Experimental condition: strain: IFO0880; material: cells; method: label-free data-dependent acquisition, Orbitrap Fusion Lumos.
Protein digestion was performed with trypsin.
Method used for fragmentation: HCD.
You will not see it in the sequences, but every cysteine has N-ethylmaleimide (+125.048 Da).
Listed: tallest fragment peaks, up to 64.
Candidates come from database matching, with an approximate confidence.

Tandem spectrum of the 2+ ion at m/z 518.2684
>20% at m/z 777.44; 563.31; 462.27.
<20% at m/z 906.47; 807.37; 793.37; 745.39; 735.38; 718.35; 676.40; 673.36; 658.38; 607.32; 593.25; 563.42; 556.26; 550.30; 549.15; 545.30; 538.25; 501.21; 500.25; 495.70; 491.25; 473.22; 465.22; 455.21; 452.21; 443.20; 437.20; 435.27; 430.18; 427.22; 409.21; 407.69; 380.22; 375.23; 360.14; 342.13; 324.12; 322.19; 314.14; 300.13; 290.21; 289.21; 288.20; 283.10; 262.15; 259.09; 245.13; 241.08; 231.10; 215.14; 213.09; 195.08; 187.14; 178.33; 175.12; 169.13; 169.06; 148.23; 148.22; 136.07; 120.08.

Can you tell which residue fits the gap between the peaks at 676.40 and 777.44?
Delta = 101.04; match: threonine (T) (residue mass 101.05).

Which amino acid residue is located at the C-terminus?
That is arginine (R).

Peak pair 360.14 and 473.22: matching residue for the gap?
Between the peaks lies a gap of 113.08, matching leucine or isoleucine (L/I), for which the residue mass is 113.08.

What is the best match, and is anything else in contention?
EETITSLSR
Match probability: 0.99

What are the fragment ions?
175.12,y1
262.15,y2
375.23,y3
462.27,y4
563.31,y5
676.40,y6
777.44,y7
259.09,b2
360.14,b3
473.22,b4
245.13,y2-NH3
545.30,y5-H2O
658.38,y6-H2O
380.22,y7-H2O²⁺
241.08,b2-H2O
342.13,b3-H2O
455.21,b4-H2O
556.26,b5-H2O
231.10,a2
187.14,int TI-CO
215.14,int TI

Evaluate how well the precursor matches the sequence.
Theory gives m/z 518.2695; the error is then -2.1 ppm.